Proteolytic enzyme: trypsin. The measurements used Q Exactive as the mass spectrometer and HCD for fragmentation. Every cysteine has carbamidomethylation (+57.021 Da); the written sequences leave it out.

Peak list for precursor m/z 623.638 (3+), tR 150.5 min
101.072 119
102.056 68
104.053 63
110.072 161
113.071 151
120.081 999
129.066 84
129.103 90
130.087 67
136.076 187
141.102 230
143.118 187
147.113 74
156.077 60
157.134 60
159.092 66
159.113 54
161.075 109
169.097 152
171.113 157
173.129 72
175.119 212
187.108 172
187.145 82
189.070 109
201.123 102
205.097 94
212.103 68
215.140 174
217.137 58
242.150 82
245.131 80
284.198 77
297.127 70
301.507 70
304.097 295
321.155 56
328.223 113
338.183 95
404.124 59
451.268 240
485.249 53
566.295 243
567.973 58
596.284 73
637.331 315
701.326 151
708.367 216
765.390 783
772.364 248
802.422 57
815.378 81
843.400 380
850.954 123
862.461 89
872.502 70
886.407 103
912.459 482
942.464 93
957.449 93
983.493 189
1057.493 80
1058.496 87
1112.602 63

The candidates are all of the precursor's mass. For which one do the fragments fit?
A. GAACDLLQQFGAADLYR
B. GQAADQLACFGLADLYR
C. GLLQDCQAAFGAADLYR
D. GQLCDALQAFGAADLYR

Option C. Per candidate, the matched b and y ions number 11 for A, 5 for B, 14 for C and 11 for D.

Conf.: almost certain
Fragment assignments: 101.072 = imm Q, 120.081 = imm F, 129.066 = GA internal, 136.076 = imm Y, 143.118 = a2, 171.113 = b2, 175.119 = y1, 205.097 = FG internal, 242.150 = LQ internal, 284.198 = b3, 321.155 = y2-17, 338.183 = y2, 404.124 = QDC internal, 451.268 = y3, 566.295 = y4, 637.331 = y5, 708.367 = y6, 765.390 = y7, 815.378 = b7, 886.407 = b8, 912.459 = y8, 957.449 = b9, 983.493 = y9